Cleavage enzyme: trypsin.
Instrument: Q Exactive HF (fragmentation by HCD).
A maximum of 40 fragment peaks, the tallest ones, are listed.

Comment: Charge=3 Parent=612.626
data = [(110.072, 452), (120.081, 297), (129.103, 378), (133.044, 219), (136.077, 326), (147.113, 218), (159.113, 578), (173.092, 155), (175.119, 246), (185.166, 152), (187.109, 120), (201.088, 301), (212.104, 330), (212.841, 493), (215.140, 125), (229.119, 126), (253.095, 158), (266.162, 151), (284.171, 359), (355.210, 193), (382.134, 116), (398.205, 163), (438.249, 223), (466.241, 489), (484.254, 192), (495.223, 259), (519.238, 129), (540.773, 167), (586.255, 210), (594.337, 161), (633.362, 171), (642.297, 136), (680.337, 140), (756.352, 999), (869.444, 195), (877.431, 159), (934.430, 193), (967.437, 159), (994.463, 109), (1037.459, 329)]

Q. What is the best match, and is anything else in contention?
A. HDEIFNPNIGIC[+57.0215]NHR
Posterior probability: 0.99
Next best: none

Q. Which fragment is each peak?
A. 756.352 is y6; 110.072 is immonium H; 120.081 is immonium F; 495.223 is b4; 175.119 is y1; 133.044 is immonium C(cam); 586.255 is y4; 869.444 is y7; 540.773 is y9²⁺; 967.437 is b8; 253.095 is b2; 642.297 is b5; 382.134 is b3

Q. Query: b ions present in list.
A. b2, b3, b4, b5 and b8.

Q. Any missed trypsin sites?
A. There are none.